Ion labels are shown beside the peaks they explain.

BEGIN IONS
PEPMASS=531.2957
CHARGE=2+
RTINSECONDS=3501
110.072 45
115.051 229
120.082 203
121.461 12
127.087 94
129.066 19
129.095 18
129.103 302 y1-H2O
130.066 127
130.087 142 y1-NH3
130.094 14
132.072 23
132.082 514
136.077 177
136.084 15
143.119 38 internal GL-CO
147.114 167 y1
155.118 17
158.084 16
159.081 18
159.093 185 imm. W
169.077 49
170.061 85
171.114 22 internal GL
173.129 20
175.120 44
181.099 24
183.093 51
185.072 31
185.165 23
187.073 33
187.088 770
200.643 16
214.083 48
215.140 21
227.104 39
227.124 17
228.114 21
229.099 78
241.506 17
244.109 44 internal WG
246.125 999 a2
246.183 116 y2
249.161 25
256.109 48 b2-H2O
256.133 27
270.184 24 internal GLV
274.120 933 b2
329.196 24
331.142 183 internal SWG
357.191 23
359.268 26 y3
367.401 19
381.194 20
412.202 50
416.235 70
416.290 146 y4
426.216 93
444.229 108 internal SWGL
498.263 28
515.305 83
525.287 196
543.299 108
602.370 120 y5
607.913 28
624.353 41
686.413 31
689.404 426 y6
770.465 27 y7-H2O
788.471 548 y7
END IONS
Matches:
1. SWVSWGLVK	confident
Modified residues: none | Formula: C52H76N12O12 | Theoretical neutral mass: 1060.5706 Da | Precursor error: +5.9 ppm | Explained intensity: 55% | Source protein: Spartin (SPART, Q8N0X7) | Location: 432-440 | Species: Homo sapiens

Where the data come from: Sample source (organism): Homo sapiens. The spectra were recorded with HCD fragmentation.